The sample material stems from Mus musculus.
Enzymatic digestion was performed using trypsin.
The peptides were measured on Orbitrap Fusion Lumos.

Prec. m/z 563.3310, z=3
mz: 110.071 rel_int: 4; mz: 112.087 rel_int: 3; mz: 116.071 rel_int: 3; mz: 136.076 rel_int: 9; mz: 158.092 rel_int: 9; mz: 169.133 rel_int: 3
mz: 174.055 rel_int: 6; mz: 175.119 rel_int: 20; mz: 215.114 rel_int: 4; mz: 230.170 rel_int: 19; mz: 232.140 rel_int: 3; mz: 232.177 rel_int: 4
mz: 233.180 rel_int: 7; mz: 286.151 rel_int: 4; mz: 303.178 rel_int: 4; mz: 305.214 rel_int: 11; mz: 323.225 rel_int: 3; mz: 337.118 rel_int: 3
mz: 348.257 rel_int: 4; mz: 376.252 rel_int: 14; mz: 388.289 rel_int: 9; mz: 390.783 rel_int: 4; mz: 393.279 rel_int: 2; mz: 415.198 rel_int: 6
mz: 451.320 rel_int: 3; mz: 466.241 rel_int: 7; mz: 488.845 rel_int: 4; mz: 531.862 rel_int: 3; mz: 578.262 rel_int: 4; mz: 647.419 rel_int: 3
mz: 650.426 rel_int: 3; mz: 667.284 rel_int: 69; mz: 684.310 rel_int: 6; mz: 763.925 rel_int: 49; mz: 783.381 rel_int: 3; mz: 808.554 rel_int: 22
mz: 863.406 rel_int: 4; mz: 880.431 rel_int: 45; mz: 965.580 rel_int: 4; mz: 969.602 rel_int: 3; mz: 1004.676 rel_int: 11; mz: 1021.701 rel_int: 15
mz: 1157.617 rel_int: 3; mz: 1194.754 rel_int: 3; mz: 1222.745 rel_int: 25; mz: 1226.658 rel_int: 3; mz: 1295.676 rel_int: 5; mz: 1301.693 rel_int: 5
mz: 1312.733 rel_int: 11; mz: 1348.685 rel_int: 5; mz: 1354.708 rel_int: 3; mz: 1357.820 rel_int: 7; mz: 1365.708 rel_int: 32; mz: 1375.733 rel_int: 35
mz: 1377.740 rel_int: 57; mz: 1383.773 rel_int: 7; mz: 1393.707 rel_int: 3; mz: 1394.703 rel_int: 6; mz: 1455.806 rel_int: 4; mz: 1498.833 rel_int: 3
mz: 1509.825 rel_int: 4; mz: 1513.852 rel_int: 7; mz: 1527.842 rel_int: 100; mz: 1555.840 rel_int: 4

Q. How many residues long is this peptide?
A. 9 residues in total.

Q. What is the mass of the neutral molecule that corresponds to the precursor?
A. From (m/z − 1.00728) × 3 we get 1686.971 Da.

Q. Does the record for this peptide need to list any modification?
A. Yes. On the peptide: a TMTpro tag on the N-terminus, a TMTpro tag on K2 and dioxidation on W5.

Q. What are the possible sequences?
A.
1) (+304.21)-AK(+304.21)PVW(+31.99)YAGR - probable

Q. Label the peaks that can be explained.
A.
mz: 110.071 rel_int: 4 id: ?; mz: 112.087 rel_int: 3 id: imm R-NH3; mz: 116.071 rel_int: 3 id: ?; mz: 136.076 rel_int: 9 id: imm Y; mz: 158.092 rel_int: 9 id: y1-NH3; mz: 169.133 rel_int: 3 id: ?
mz: 174.055 rel_int: 6 id: ?; mz: 175.119 rel_int: 20 id: y1; mz: 215.114 rel_int: 4 id: y2-NH3; mz: 230.170 rel_int: 19 id: ?; mz: 232.140 rel_int: 3 id: y2; mz: 232.177 rel_int: 4 id: ?
mz: 233.180 rel_int: 7 id: ?; mz: 286.151 rel_int: 4 id: y3-NH3; mz: 303.178 rel_int: 4 id: y3; mz: 305.214 rel_int: 11 id: whole tag; mz: 323.225 rel_int: 3 id: ?; mz: 337.118 rel_int: 3 id: ?
mz: 348.257 rel_int: 4 id: a1; mz: 376.252 rel_int: 14 id: b1; mz: 388.289 rel_int: 9 id: ?; mz: 390.783 rel_int: 4 id: ?; mz: 393.279 rel_int: 2 id: ?; mz: 415.198 rel_int: 6 id: internal PVW(+31.99)
mz: 451.320 rel_int: 3 id: ?; mz: 466.241 rel_int: 7 id: y4; mz: 488.845 rel_int: 4 id: ?; mz: 531.862 rel_int: 3 id: ?; mz: 578.262 rel_int: 4 id: internal PVW(+31.99)Y; mz: 647.419 rel_int: 3 id: ?
mz: 650.426 rel_int: 3 id: ?; mz: 667.284 rel_int: 69 id: y5-NH3; mz: 684.310 rel_int: 6 id: y5; mz: 763.925 rel_int: 49 id: ?; mz: 783.381 rel_int: 3 id: y6; mz: 808.554 rel_int: 22 id: b2
mz: 863.406 rel_int: 4 id: y7-NH3; mz: 880.431 rel_int: 45 id: y7; mz: 965.580 rel_int: 4 id: ?; mz: 969.602 rel_int: 3 id: ?; mz: 1004.676 rel_int: 11 id: b4; mz: 1021.701 rel_int: 15 id: ?
mz: 1157.617 rel_int: 3 id: ?; mz: 1194.754 rel_int: 3 id: a5; mz: 1222.745 rel_int: 25 id: b5; mz: 1226.658 rel_int: 3 id: ?; mz: 1295.676 rel_int: 5 id: ?; mz: 1301.693 rel_int: 5 id: ?
mz: 1312.733 rel_int: 11 id: y8; mz: 1348.685 rel_int: 5 id: ?; mz: 1354.708 rel_int: 3 id: ?; mz: 1357.820 rel_int: 7 id: ?; mz: 1365.708 rel_int: 32 id: ?; mz: 1375.733 rel_int: 35 id: ?
mz: 1377.740 rel_int: 57 id: ?; mz: 1383.773 rel_int: 7 id: ?; mz: 1393.707 rel_int: 3 id: ?; mz: 1394.703 rel_int: 6 id: ?; mz: 1455.806 rel_int: 4 id: ?; mz: 1498.833 rel_int: 3 id: ?
mz: 1509.825 rel_int: 4 id: ?; mz: 1513.852 rel_int: 7 id: ?; mz: 1527.842 rel_int: 100 id: ?; mz: 1555.840 rel_int: 4 id: ?